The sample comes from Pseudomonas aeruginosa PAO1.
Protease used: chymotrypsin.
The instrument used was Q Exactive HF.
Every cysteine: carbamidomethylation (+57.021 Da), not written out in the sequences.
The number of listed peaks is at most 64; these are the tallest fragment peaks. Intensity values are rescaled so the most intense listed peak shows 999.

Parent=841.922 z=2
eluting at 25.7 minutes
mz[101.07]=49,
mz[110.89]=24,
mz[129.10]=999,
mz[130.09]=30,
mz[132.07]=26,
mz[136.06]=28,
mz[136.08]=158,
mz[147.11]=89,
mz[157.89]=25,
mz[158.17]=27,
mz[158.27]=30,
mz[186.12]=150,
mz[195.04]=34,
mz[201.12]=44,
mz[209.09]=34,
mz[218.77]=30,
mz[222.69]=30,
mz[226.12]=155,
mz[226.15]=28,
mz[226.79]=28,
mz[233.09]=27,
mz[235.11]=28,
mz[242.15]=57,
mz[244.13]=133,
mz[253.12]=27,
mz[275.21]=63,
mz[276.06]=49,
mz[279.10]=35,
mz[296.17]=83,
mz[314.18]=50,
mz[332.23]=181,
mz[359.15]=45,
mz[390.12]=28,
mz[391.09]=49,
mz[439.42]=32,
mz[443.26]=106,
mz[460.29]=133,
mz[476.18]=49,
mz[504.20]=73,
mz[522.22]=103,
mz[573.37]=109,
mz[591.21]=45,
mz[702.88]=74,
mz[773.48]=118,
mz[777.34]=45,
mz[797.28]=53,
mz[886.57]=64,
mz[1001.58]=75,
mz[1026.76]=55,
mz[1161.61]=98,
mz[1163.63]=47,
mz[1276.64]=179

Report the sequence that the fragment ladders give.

The precursor ion (m/z 841.922, charge 2+) has a neutral mass of 1681.829 Da.

Reading the y ions from the C-terminus, with water plus a proton (19.018) as the start:
y1 147.11: +128.09 = K
y2 275.21: +128.10 = K
y3 332.23: +57.02 = G
y4 460.29: +128.06 = Q
y5 573.37: +113.08 = L/I
y7 773.48: +200.11 = possibly L/I + S, or T + V (order not shown)
y8 886.57: +113.09 = L/I
y9 1001.58: +115.01 = D
y10 1161.61: +160.03 = C(+57.02)
y11 1276.64: +115.03 = D
MH+ exceeds the last y ion by 406.20, corresponding to a gap (residues unknown)

b series | from N-terminus | start H+ (1.007):
b2 279.10: +278.09 = possibly D + Y, or F + M, or M + M(+15.99) (order not shown)
b4 522.22: +243.12 = possibly D + K, or G + W, or R + S (order not shown)
b6 797.28: +275.06 = possibly C(+57.02) + D (order not shown)

Between the cleavages of b 279.10 and y 1276.64, by the precursor mass: 128.10 = K

Sequence with mass gaps: [278.09 Da]KDCDL[200.11 Da]LQGKK. L stands for leucine or isoleucine, which have the same mass.

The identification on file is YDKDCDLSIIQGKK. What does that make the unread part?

278.09: YD, 278.090 by calculation
200.11: SI, 200.116 by calculation
Its calculated mass is 1681.835 Da, and the precursor gives 1681.829.

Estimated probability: 0.99
Assignments: 101.07 -> imm Q; 129.10 -> y1-H2O; 130.09 -> y1-NH3; 136.08 -> imm Y; 147.11 -> y1; 186.12 -> GK internal; 201.12 -> LS internal; 244.13 -> DK internal; 275.21 -> y2; 276.06 -> DC internal; 279.10 -> b2; 314.18 -> QGK internal; 332.23 -> y3; 359.15 -> DKD internal; 391.09 -> DCD internal; 443.26 -> y4-NH3; 460.29 -> y4; 476.18 -> CDLS internal; 504.20 -> b4-H2O; 522.22 -> b4; 573.37 -> y5; 702.88 -> y12^2; 773.48 -> y7; 797.28 -> b6; 886.57 -> y8; 1001.58 -> y9; 1161.61 -> y10; 1276.64 -> y11